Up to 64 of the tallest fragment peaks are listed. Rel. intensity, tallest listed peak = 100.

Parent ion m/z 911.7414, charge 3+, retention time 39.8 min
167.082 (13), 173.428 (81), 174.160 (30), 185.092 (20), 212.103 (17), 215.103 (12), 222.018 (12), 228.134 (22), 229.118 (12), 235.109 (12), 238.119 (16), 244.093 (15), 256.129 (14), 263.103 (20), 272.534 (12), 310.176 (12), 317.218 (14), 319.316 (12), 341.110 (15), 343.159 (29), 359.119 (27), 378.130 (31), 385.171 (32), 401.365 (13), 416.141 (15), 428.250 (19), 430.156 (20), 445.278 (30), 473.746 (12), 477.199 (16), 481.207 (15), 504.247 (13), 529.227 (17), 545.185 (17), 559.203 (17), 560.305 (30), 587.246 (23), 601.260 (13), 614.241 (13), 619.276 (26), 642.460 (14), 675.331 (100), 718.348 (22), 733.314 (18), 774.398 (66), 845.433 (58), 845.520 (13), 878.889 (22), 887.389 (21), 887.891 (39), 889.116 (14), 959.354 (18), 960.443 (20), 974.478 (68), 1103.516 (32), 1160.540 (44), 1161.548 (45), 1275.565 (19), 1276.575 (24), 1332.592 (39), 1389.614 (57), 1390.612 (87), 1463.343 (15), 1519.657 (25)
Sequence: GAVDFDIGANPSAEGGDGEEAVDDQAVK [99%]
PTMs: none | Backbone bonds with an ion: 16 of 27 | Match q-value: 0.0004 | Protein match: TCTP domain-containing protein (BVRB_4g075860, A0A0J8CL67) | Protein positions: 39-66 | Taxon: Beta vulgaris | Observed mass: 2732.202 Da
Ions assigned: 675.331 (y(6)) | 1390.612 (y(14) M+1) | 974.478 (y(9)) | 774.398 (y(7)) | 845.433 (y(8)) | 1389.614 (y(14)) | 1161.548 (y(11) M+1) | 1160.540 (y(11)) | 887.891 (y(18) 2+ M+1) | 1332.592 (y(13)) | 1103.516 (y(10)) | 385.171 (internal-PSAE) | 378.130 (internal-DFD) | 560.305 (y(5)) | 445.278 (y(4)) | 343.159 (b(4)) | 359.119 (internal-DDQ) | 1276.575 (y(12) M+1) | 587.246 (b(6)-H2O) | 878.889 (y(18)-NH3 2+) | 718.348 (b(7)) | 228.134 (b(3)) | 887.389 (y(18) 2+) | 263.103 (internal-DF) | 960.443 (b(10)) | 185.092 (internal-PS) | 430.156 (internal-DDQA) | 428.250 (y(4)-NH3) | 1275.565 (y(12)) | 212.103 (internal-NP) | 238.119 (internal-PSA-H2O) | 477.199 (internal-VDFD) | 244.093 (internal-DQ) | 256.129 (internal-PSA) | 317.218 (y(3)) | 167.082 (internal-PS-H2O) | 235.109 (internal-DF-CO) | 215.103 (internal-VD) | 229.118 (internal-DI)

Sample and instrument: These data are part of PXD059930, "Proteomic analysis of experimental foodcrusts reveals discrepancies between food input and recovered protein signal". Salmon, beef fat and beetroot were mixed in 20% steps (21 mixtures), cooked repeatedly in ceramic vessels and the charred foodcrust was sampled after the 1st, 5th and 9th cooking and after 52 days of burial. Proteomics tested how well the recovered proteins reflect the food input. This deposit holds a few food reference runs and a foodcrust run. The peptides come from proteins digested with trypsin. Recorded with HCD fragmentation (instrument: Orbitrap Fusion).